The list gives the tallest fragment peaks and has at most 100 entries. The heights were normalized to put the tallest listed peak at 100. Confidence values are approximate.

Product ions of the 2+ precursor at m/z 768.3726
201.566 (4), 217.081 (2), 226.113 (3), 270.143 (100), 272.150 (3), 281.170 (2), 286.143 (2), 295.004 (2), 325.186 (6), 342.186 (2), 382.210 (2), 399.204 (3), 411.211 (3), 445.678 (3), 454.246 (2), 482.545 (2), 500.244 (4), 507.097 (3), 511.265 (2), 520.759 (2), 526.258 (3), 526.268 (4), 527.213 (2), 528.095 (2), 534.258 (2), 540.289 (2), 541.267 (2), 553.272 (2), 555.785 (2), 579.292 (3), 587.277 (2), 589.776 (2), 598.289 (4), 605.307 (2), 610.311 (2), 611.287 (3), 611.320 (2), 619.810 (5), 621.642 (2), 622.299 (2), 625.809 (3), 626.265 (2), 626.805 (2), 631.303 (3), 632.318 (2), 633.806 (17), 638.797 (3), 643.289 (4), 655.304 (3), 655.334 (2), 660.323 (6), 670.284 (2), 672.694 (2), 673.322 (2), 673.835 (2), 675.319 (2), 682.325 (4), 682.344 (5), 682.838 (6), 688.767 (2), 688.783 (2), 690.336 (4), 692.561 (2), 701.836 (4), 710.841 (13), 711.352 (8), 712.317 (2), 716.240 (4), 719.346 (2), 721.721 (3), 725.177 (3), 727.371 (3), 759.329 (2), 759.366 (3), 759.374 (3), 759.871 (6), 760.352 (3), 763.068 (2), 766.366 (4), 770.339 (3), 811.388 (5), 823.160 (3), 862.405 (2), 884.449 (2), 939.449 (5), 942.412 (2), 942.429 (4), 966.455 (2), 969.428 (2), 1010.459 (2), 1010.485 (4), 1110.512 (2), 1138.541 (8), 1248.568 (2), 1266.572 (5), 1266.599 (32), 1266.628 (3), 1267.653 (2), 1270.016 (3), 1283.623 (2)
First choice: VGPAGKDGEAGAQGAPGP (0.99)
Molecular formula: C64H102N20O24
Calculated mass: 1534.7376 Da
Precursor mass error: -4.5 ppm
Share of listed intensity explained: 52%
Source protein: Collagen alpha-1(I) chain (Col1a1, P11087)
Residues: 596-613
Neutral mass: 1534.731 Da
Order not fixed by the main ion series: V1-G2, P3-A4, K6-G8, A10-G11
Fragment ions: 270.14 [y3] | 325.19 [b4] | 382.21 [b5] | 526.26 [y6] | 589.78 [b14-NH3²⁺] | 598.29 [b14²⁺] | 633.81 [b15²⁺] | 673.32 [b16-H2O²⁺] | 682.33 [b16²⁺] | 682.34 [b8] | 690.34 [y16²⁺] | 701.84 [b17-H2O²⁺] | 710.84 [b17²⁺] | 759.37 [p-H2O²⁺] | 759.87 [p-NH3²⁺] | 811.39 [b9] | 939.45 [b11] | 1010.49 [b12] | 1138.54 [b13] | 1266.60 [b15]

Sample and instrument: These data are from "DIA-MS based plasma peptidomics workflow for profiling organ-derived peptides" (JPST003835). Biological source: Mus musculus. Conditions of this sample: material: plasma; extract: endogenous peptide extract. Enzyme: none (no digestion step). The spectra were recorded on timsTOF HT.